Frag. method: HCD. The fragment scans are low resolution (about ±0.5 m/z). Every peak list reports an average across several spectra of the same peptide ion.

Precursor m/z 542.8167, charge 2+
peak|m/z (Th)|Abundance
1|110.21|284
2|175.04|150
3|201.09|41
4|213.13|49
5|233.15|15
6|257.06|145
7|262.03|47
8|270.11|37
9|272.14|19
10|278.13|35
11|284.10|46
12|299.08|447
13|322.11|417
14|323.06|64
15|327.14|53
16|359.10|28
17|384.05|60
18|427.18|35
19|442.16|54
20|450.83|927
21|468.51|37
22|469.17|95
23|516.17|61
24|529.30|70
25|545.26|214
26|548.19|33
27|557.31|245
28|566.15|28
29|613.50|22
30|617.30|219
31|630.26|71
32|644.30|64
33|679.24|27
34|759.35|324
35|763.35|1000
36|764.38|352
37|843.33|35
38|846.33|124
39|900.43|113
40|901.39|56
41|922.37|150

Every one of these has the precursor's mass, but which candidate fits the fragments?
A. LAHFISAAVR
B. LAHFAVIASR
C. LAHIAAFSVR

B
Matched fragment ions of the b and y series: 6 for A, 8 for B and 5 for C.

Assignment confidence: 0.99
Fragment ions: 175.04: y1 | 262.03: y2 | 322.11: b3 | 450.83: y8 2+ | 469.17: b4 | 545.26: y5 | 763.35: y7 | 764.38: y7 isotope | 900.43: y8 | 901.39: y8 isotope